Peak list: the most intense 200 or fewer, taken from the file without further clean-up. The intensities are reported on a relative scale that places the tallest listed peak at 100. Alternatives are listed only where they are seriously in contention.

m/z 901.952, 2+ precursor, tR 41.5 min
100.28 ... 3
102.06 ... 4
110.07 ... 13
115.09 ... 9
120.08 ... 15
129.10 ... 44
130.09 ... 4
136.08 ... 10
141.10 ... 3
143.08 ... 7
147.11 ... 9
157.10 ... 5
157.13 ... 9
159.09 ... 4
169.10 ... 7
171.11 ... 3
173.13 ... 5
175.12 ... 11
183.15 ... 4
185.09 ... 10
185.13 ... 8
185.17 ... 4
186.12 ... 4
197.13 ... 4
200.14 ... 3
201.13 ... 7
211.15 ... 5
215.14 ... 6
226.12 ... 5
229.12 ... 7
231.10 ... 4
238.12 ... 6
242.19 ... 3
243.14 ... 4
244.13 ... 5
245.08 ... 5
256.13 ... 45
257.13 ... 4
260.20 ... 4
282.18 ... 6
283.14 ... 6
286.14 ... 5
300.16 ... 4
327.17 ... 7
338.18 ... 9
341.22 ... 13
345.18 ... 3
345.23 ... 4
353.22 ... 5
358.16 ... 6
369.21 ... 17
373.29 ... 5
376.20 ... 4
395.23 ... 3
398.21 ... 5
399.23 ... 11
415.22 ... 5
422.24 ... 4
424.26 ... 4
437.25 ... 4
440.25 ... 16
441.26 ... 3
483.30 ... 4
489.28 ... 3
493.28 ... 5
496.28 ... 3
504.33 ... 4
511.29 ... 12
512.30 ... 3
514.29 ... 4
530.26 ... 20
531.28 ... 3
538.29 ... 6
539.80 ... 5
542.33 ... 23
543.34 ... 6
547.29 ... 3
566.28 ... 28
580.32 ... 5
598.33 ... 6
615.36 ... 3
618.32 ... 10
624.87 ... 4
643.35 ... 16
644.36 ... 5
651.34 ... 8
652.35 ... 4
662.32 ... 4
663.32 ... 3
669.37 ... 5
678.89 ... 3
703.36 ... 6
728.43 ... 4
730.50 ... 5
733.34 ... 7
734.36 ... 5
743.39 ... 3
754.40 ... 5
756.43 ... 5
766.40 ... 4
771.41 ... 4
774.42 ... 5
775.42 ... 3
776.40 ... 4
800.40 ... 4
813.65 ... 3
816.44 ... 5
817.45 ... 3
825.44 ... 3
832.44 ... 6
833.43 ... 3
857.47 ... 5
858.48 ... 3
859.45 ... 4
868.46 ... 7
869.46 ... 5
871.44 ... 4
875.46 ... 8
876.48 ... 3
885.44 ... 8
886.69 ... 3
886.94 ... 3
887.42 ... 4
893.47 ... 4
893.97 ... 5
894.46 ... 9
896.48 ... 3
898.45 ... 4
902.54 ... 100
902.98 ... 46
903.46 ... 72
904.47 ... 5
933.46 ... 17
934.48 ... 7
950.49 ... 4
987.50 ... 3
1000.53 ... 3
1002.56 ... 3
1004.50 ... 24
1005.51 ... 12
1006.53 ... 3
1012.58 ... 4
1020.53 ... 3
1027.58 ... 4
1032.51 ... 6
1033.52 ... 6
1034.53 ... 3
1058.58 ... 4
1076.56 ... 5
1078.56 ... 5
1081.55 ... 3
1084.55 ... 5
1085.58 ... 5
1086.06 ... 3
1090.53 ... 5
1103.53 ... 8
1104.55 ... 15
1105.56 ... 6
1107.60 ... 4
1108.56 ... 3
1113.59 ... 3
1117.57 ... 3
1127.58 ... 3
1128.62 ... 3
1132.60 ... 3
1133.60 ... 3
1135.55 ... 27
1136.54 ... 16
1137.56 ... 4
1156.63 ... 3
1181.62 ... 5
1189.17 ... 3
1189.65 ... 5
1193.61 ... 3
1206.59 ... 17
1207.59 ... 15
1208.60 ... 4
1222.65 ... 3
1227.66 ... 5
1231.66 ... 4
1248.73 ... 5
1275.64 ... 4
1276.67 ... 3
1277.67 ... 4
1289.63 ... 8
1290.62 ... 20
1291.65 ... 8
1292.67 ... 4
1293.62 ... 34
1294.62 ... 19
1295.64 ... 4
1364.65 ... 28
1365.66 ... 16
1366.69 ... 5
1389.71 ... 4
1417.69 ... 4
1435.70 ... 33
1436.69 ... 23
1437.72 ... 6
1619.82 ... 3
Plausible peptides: {"ALTEVWAEQLDSDLGR": 0.90}
Modified residues: none; Chemical formula: C78H123N21O28; Theoretical neutral mass: 1801.8846 Da; Matched intensity: 8%; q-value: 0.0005; Source protein: Large ribosomal subunit protein uL3 (rpl3, Q6LX10); Protein's organism: Methanococcus maripaludis; Neutral mass: 1801.889 Da
Peak identities: 530.26: y5-NH3; 175.12: y1; 157.13: a2; 1103.53: y10; 1289.63: y11; 185.13: b2; 885.44: y8-H2O; 1033.52: y9 13C; 1032.51: y9; 415.22: b4; 102.06: E immonium; 662.32: y6; 159.09: W immonium; 771.41: b7; 514.29: b5; 345.23: y3; 547.29: y5; 496.28: b5-H2O; 663.32: y6 13C; 1034.53: y9 13C2
Likely also present: SPAIAASAMATVDELSGGR, charge 2, m/z 902.45; its peaks: 185.09: b2; 256.13: b3; 369.21: b4; 376.20: y4; 440.25: b5; 489.28: y5; 511.29: b6; 618.32: y6; 733.34: y7; 800.40: b9; 933.46: y9; 1004.50: y10; 1135.55: y11; 1293.62: y13; 1364.65: y14; 1619.82: y17

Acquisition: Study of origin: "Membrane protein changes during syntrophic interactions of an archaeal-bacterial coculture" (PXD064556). The study covers Nitratidesulfovibrio vulgaris str. Hildenborough and Methanococcus maripaludis S2. Stationary-phase cells pelleted, washed, sonicated in Tris; 100 µg protein reduced, alkylated and trypsin-digested by protein aggregation capture; peptides analysed by EASY nanoLC1000 with Orbitrap Exploris 480 MS/MS, label-free. Sample conditions: treatment: monoculture; material: whole cells; medium: CCMA medium, anaerobic, 37 °C; time: stationary phase. The protein sample was treated with trypsin for digestion. The instrument was Orbitrap Exploris 480, and the fragmentation method was HCD.